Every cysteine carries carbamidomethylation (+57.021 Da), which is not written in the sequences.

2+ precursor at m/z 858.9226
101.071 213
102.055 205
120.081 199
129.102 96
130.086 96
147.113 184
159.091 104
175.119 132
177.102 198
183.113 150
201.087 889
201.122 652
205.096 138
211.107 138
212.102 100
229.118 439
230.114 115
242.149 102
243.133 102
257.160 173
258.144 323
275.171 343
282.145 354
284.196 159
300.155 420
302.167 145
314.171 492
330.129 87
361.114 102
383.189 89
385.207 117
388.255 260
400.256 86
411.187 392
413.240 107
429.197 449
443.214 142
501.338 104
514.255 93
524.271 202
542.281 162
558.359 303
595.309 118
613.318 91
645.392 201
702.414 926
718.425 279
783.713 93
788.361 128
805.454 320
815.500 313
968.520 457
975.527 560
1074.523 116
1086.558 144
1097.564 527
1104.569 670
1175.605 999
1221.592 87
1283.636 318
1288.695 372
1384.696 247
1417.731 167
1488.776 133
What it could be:
1) GFQTWEYSPVYAIR - 0.99
Chemical formula: C82H113N19O22
Share of listed intensity explained: 20%
Cleavages seen: 8 of 13
Protein match: Alpha-1,2-mannosyltransferase ALG9 (Alg9, Q8VDI9)
Organism: Mus musculus
Observed mass: 1715.831 Da
Ions assigned: 175.119 y1; 718.425 y6; 805.454 y7; 968.520 y8; 1097.564 y9; 1283.636 y10; 1384.696 y11; 205.096 b2; 177.102 a2; 101.071 immonium Q; 102.055 immonium E; 120.081 immonium F; 159.091 immonium W

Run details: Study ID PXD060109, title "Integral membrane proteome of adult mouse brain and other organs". The sample comes from Mus musculus. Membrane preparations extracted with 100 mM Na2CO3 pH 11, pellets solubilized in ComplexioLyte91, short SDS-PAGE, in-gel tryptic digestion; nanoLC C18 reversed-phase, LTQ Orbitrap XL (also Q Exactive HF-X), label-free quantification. Sample conditions: genotype: wild type; material: intestine; extract: integral membrane fraction (carbonate-extracted); time: adult. The protease used was trypsin.